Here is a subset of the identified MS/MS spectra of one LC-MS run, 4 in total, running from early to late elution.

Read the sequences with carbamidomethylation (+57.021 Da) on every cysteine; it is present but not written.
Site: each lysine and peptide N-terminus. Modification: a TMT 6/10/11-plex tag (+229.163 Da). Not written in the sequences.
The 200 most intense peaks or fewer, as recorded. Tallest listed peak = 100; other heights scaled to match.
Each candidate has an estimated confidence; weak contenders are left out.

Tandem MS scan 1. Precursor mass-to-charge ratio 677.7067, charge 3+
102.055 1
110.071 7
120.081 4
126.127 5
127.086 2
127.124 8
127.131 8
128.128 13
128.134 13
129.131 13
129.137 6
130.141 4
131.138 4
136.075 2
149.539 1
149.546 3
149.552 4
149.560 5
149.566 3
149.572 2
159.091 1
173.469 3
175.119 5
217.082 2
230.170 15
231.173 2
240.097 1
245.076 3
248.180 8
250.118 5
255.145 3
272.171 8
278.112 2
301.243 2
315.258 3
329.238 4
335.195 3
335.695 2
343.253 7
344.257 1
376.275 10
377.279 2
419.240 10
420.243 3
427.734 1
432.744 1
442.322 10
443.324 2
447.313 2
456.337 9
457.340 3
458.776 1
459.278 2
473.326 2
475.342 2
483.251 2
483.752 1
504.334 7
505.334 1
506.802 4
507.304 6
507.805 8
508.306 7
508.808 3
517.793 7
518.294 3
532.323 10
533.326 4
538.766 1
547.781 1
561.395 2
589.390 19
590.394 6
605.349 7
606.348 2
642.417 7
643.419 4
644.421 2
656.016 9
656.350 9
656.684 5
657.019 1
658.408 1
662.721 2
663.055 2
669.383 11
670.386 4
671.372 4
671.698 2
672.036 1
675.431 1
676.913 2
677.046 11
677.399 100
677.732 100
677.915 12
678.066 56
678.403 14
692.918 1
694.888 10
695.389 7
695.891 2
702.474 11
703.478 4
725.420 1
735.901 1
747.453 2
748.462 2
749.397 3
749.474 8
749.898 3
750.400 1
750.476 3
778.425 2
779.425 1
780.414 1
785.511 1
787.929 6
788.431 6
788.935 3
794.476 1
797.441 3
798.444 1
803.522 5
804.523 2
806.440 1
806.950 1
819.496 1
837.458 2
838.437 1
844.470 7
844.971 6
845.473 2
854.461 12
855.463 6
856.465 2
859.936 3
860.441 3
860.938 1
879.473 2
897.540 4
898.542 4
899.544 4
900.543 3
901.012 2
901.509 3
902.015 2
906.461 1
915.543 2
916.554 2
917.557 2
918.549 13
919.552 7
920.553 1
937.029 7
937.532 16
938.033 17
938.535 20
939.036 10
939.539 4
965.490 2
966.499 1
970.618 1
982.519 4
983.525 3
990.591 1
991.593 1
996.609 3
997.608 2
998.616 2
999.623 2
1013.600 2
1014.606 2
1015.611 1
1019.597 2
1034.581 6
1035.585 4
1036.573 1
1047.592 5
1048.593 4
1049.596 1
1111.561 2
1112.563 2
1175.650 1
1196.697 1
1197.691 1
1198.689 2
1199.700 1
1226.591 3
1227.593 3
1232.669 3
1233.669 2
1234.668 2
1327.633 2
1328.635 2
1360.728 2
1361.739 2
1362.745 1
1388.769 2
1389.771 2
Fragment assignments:
175.119  y1 +R
272.171  y2 +P
419.240  y3 +F
532.323  y4 +L
669.383  y5 +H
335.195  y5++
797.441  y6 +Q
854.461  y7 +G
427.734  y7++
982.519  y8 +Q
1111.561  y9 +E
1226.591  y10 +D
1327.633  y11 +T
329.238  b1 +V
442.322  b2 +L
589.390  b3 +F
702.474  b4 +L
803.522  b5 +T
918.549  b6 +D
1047.592  b7 +E
1175.650  b8 +Q
1232.669  b9 +G
1360.728  b10 +Q
749.397  b11++ +H
879.473  b13++ +LF
255.145  y2-NH3
780.414  y6-NH3
965.490  y8-NH3
483.251  y8-NH3++
785.511  b5-H2O
301.243  a1
561.395  a3
1019.597  a7
102.055  immonium E
110.071  immonium H
120.081  immonium F
230.170  cleaved tag
126.127  reporter
127.124  reporter
127.131  reporter
128.128  reporter
128.134  reporter
129.131  reporter
129.137  reporter
130.141  reporter
131.138  reporter
231.173  cleaved tag M+1
335.695  y5++ M+1
420.243  y3 M+1
443.324  b2 M+1
483.752  y8-NH3++ M+1
533.326  y4 M+1
590.394  b3 M+1
670.386  y5 M+1
703.478  b4 M+1
749.898  b11++ M+1
750.400  b11++ M+2
798.444  y6 M+1
804.523  b5 M+1
855.463  y7 M+1
856.465  y7 M+2
919.552  b6 M+1
920.553  b6 M+2
966.499  y8-NH3 M+1
983.525  y8 M+1
1048.593  b7 M+1
1049.596  b7 M+2
1112.563  y9 M+1
1227.593  y10 M+1
1233.669  b9 M+1
1234.668  b9 M+2
1328.635  y11 M+1
1361.739  b10 M+1
1362.745  b10 M+2
Matches:
- VLFLTDEQGQHLFPR via the M+2 peak	near certain
Elemental formula: C91[13C]4H146N23[15N]O25
Calculated monoisotopic mass: 2028.0996 Da
Species: Chaetomium thermophilum
Residues whose order the peaks leave open: none

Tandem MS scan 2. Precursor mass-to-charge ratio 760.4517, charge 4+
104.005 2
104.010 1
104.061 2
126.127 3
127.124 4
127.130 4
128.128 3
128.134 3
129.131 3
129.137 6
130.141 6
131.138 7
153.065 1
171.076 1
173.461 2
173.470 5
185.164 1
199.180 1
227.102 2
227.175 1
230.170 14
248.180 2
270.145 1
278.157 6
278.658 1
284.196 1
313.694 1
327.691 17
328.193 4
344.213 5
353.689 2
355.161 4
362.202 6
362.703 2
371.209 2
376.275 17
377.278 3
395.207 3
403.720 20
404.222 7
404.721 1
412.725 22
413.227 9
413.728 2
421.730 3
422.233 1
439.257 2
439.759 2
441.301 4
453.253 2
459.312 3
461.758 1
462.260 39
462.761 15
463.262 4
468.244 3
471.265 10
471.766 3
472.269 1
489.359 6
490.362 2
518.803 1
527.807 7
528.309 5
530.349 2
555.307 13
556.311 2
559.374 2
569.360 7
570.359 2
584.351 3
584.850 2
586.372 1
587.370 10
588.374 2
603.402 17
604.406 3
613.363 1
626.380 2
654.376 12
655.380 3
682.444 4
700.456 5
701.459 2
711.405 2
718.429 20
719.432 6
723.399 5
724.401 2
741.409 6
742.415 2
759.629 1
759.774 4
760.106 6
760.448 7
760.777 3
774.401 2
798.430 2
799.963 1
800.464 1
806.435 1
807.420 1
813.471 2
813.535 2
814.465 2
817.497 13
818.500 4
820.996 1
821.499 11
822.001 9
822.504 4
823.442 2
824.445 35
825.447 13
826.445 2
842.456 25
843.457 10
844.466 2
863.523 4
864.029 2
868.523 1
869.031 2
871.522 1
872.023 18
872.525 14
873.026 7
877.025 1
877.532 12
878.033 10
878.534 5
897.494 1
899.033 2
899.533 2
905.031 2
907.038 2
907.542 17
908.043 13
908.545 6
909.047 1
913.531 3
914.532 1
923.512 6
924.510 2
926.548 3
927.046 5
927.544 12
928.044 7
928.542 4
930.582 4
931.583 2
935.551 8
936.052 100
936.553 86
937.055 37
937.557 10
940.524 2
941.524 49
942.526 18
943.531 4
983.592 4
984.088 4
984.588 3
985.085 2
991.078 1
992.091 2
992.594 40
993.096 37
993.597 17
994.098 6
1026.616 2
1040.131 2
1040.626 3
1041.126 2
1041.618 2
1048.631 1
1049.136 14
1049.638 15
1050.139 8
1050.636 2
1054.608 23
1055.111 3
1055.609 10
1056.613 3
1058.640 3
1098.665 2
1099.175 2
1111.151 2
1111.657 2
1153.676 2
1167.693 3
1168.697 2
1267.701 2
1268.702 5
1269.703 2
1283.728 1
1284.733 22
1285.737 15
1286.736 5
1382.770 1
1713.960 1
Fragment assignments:
376.275  y1 +K
489.359  y2 +L
603.402  y3 +N
718.429  y4 +D
817.497  y5 +V
930.582  y6 +I
1058.640  y7 +Q
1284.733  y9 +PE
821.499  y10++ +K
872.023  y11++ +T
907.542  y12++ +A
936.052  y13++ +G
992.594  y14++ +L
1049.136  y15++ +I
1098.665  y16++ +V
344.213  b1 +N
555.307  b3 +PN
654.376  b4 +V
741.409  b5 +S
842.456  b6 +T
941.524  b7 +V
1054.608  b8 +I
1167.693  b9 +L
877.532  b13++
1111.151  b17++
586.372  y3-NH3
800.464  y5-NH3
1040.626  y7-H2O
1267.701  y9-NH3
899.033  y12-NH3++
927.046  y13-H2O++
927.544  y13-NH3++
983.592  y14-H2O++
1040.131  y15-H2O++
723.399  b5-H2O
824.445  b6-H2O
923.512  b7-H2O
868.523  b13-H2O++
626.380  a4
814.465  a6
913.531  a7
1026.616  a8
199.180  IL-CO internal
227.102  PE internal
227.175  IL internal
284.196  ILG internal
355.161  PEQ internal
441.301  TK-H2O internal
459.312  TK internal
468.244  PEQI internal
530.349  ATK internal
587.370  GATK internal
230.170  cleaved tag
126.127  reporter
127.124  reporter
127.130  reporter
128.128  reporter
128.134  reporter
129.131  reporter
129.137  reporter
130.141  reporter
131.138  reporter
377.278  y1 M+1
490.362  y2 M+1
556.311  b3 M+1
588.374  GATK internal M+1
604.406  y3 M+1
655.380  b4 M+1
719.432  y4 M+1
724.401  b5-H2O M+1
742.415  b5 M+1
818.500  y5 M+1
822.001  y10++ M+1
822.504  y10++ M+2
825.447  b6-H2O M+1
826.445  b6-H2O M+2
843.457  b6 M+1
844.466  b6 M+2
869.031  b13-H2O++ M+1
872.525  y11++ M+1
873.026  y11++ M+2
878.033  b13++ M+1
878.534  b13++ M+2
899.533  y12-NH3++ M+1
908.043  y12++ M+1
908.545  y12++ M+2
909.047  y12++ M+3
914.532  a7 M+1
924.510  b7-H2O M+1
928.044  y13-NH3++ M+1
928.542  y13-NH3++ M+2
931.583  y6 M+1
936.553  y13++ M+1
937.055  y13++ M+2
937.557  y13++ M+3
942.526  b7 M+1
943.531  b7 M+2
984.088  y14-H2O++ M+1
984.588  y14-H2O++ M+2
985.085  y14-H2O++ M+3
993.096  y14++ M+1
993.597  y14++ M+2
994.098  y14++ M+3
1049.638  y15++ M+1
1050.139  y15++ M+2
1050.636  y15++ M+3
1055.609  b8 M+1
1056.613  b8 M+2
1099.175  y16++ M+1
1111.657  b17++ M+1
1168.697  b9 M+1
1268.702  y9-NH3 M+1
1269.703  y9-NH3 M+2
1285.737  y9 M+1
1286.736  y9 M+2
Matches:
- NPNVSTVILGATKPEQIVDNLK via the M+1 peak	near certain
Elemental formula: C127[13C]12H236N31[15N]3O40
Calculated monoisotopic mass: 3036.7792 Da
Species: Chaetomium thermophilum
Residues whose order the peaks leave open: P2-N3, P14-E15

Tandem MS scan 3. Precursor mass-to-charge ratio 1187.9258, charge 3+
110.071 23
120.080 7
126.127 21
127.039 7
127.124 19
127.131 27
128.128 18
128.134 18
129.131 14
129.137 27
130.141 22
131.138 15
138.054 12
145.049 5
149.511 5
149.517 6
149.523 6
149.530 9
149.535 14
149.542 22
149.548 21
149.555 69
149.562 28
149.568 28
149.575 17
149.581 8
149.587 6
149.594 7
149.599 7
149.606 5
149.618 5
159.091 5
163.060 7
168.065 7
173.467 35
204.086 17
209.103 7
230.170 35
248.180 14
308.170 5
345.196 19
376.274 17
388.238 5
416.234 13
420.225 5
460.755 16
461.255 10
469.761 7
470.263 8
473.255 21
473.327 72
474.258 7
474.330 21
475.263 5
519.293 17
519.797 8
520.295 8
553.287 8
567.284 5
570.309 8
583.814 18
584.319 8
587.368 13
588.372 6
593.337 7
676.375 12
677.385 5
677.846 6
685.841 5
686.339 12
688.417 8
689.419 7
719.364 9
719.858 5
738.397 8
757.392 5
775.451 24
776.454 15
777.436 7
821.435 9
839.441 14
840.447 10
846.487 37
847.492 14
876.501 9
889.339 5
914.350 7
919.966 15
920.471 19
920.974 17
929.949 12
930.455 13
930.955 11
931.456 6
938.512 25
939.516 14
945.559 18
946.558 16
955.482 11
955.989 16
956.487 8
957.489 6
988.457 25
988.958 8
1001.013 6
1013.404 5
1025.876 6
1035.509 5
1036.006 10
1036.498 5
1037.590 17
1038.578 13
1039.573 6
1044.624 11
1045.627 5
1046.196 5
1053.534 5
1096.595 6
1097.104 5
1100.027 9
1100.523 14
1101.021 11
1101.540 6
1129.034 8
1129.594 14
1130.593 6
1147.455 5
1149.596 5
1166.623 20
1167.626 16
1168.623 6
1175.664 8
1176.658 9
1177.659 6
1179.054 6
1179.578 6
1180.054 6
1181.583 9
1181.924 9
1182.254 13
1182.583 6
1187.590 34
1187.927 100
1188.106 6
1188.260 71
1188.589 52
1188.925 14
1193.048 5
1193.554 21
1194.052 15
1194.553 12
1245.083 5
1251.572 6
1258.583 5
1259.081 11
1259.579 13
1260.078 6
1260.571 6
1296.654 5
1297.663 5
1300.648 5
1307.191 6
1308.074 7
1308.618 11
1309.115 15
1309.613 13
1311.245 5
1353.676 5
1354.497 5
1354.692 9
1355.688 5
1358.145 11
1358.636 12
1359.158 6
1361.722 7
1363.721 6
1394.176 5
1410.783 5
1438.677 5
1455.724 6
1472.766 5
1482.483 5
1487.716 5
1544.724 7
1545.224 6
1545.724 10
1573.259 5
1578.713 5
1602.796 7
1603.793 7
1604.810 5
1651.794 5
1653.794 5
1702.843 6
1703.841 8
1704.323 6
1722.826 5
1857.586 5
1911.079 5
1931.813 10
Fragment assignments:
376.274  y1 +K
473.327  y2 +P
587.368  y3 +N
688.417  y4 +T
775.451  y5 +S
846.487  y6 +A
945.559  y7 +V
1044.624  y8 +V
1175.664  y9 +M
1361.722  y11 +GE
929.949  y15++
345.196  b1 +D
416.234  b2 +A
473.255  b3 +G
570.309  b4 +P
738.397  b6 +PA
839.441  b7 +T
938.512  b8 +V
1037.590  b9 +V
1166.623  b10 +E
1354.692  b12 +MG
1455.724  b13 +T
1602.796  b14 +F
919.966  b16++ +VH
955.482  b17++ +A
1035.509  b18++ +C
1100.027  b19++ +E
1193.048  b21++ +GE
1258.583  b22++ +M
1472.766  y12-H2O
1703.841  y14-H2O
1438.677  y25-NH3++
821.435  b7-H2O
388.238  a2
1181.583  precursor-NH3+++
308.170  VHA internal
110.071  immonium H
120.080  immonium F
230.170  cleaved tag
126.127  reporter
127.124  reporter
127.131  reporter
128.128  reporter
128.134  reporter
129.131  reporter
129.137  reporter
130.141  reporter
131.138  reporter
474.258  b3 M+1
474.330  y2 M+1
475.263  b3 M+2
588.372  y3 M+1
689.419  y4 M+1
776.454  y5 M+1
840.447  b7 M+1
847.492  y6 M+1
920.471  b16++ M+1
920.974  b16++ M+2
930.455  y15++ M+1
930.955  y15++ M+2
931.456  y15++ M+3
939.516  b8 M+1
946.558  y7 M+1
955.989  b17++ M+1
956.487  b17++ M+2
1036.006  b18++ M+1
1045.627  y8 M+1
1100.523  b19++ M+1
1101.021  b19++ M+2
1167.626  b10 M+1
1168.623  b10 M+2
1176.658  y9 M+1
1177.659  y9 M+2
1181.924  precursor-NH3+++ M+1
1182.254  precursor-NH3+++ M+2
1182.583  precursor-NH3+++ M+3
1193.554  b21++ M+1
1194.052  b21++ M+2
1194.553  b21++ M+3
1259.081  b22++ M+1
1259.579  b22++ M+2
1260.078  b22++ M+3
1355.688  b12 M+1
1603.793  b14 M+1
Matches:
- DAGPPATVVEMGTFVHACEGEMVVASTNPK via the M+2 peak	near certain
Elemental formula: C148[13C]8H249N37[15N]2O49S3
Calculated monoisotopic mass: 3558.7563 Da
Species: Chaetomium thermophilum
Residues whose order the peaks leave open: P5-A6, M11-G12, G20-E21

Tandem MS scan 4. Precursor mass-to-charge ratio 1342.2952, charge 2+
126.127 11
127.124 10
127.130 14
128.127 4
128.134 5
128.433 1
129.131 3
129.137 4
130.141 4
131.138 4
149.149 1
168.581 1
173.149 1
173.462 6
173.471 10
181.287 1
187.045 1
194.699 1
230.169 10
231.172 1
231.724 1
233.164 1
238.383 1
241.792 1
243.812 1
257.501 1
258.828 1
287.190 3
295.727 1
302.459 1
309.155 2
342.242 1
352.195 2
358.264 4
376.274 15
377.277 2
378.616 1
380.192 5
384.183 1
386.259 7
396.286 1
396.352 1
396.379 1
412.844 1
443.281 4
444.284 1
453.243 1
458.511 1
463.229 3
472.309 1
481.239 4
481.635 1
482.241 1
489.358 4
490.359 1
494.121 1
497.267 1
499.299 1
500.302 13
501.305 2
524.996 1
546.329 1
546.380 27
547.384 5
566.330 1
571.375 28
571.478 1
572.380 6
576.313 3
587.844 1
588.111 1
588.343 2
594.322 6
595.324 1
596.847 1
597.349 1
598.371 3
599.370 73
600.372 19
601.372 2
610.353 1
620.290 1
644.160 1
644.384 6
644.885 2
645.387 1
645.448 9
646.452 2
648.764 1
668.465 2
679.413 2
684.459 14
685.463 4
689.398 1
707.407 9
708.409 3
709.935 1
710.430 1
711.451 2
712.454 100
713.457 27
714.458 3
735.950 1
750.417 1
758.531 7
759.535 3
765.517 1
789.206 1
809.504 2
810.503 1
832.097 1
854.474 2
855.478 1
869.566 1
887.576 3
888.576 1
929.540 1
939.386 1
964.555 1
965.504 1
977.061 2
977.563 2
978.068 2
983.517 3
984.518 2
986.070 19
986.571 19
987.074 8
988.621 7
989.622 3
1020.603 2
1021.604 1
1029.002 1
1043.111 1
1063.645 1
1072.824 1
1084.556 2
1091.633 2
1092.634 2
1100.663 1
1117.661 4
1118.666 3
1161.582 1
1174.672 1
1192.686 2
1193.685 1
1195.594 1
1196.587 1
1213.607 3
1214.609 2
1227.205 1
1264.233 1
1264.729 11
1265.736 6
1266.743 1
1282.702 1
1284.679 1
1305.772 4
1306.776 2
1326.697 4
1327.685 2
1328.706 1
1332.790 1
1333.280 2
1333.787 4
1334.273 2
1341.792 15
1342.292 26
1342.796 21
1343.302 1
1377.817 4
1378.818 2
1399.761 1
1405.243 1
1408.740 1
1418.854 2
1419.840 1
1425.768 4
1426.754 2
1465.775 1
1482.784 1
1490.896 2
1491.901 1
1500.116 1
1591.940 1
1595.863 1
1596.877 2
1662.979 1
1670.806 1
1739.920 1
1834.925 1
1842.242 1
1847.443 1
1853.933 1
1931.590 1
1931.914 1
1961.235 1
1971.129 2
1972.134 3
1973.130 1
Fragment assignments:
376.274  y1 +K
489.358  y2 +I
546.380  y3 +G
645.448  y4 +V
758.531  y5 +L
887.576  y6 +E
988.621  y7 +T
1117.661  y8 +E
1264.729  y9 +F
1377.817  y10 +I
1490.896  y11 +L
1591.940  y12 +T
1662.979  y13 +A
1971.129  y16 +PPN
986.070  y16++
287.190  b1 +G
386.259  b2 +V
443.281  b3 +G
500.302  b4 +G
599.370  b5 +V
712.454  b6 +I
809.504  b7 +P
1020.603  b9 +PN
1091.633  b10 +A
1192.686  b11 +T
1305.772  b12 +L
1418.854  b13 +I
869.566  y6-H2O
977.061  y16-H2O++
1174.672  b11-H2O
358.264  a2
472.309  a4
571.375  a5
684.459  a6
1063.645  a10
1332.790  precursor-H2O++
1333.280  precursor-NH3++
1341.792  precursor++
309.155  PPN internal
380.192  PPNA internal
384.183  PNAT internal
481.239  PPNAT internal
497.267  PNATL internal
594.322  PPNATL internal
610.353  PNATLI internal
230.169  cleaved tag
126.127  reporter
127.124  reporter
127.130  reporter
128.127  reporter
128.134  reporter
129.131  reporter
129.137  reporter
130.141  reporter
131.138  reporter
231.172  cleaved tag M+1
377.277  y1 M+1
444.284  b3 M+1
482.241  PPNAT internal M+1
490.359  y2 M+1
501.305  b4 M+1
547.384  y3 M+1
572.380  a5 M+1
595.324  PPNATL internal M+1
600.372  b5 M+1
601.372  b5 M+2
646.452  y4 M+1
685.463  a6 M+1
713.457  b6 M+1
714.458  b6 M+2
759.535  y5 M+1
810.503  b7 M+1
888.576  y6 M+1
977.563  y16-H2O++ M+1
978.068  y16-H2O++ M+2
986.571  y16++ M+1
987.074  y16++ M+2
989.622  y7 M+1
1021.604  b9 M+1
1092.634  b10 M+1
1118.666  y8 M+1
1193.685  b11 M+1
1265.736  y9 M+1
1266.743  y9 M+2
1306.776  b12 M+1
1333.787  precursor-NH3++ M+1
1342.292  precursor++ M+1
1342.796  precursor++ M+2
1343.302  precursor++ M+3
1378.818  y10 M+1
1491.901  y11 M+1
1972.134  y16 M+1
1973.130  y16 M+2
Matches:
- GVGGVIPPNATLIFETELVGIK via the M+1 peak	near certain
Elemental formula: C119[13C]8H210N26[15N]2O34
Calculated monoisotopic mass: 2681.5773 Da
Species: Chaetomium thermophilum
Residues whose order the peaks leave open: P8-N9

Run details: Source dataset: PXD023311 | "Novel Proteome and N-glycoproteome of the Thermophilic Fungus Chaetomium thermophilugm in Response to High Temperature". organism=Thermochaetoides thermophila. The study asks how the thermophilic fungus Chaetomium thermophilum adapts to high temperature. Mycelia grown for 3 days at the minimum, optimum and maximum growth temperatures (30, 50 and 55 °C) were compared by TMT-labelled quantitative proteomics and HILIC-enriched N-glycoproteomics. Sample details: strain: CGMCC 3.17990; material: mycelium; medium: CCM medium; time: 3 days growth; temperature: 30, 50 and 55 °C mixed in one TMT set; fraction: 15. Proteolytic enzyme: trypsin. Instrument and fragmentation method: Q Exactive Plus, HCD.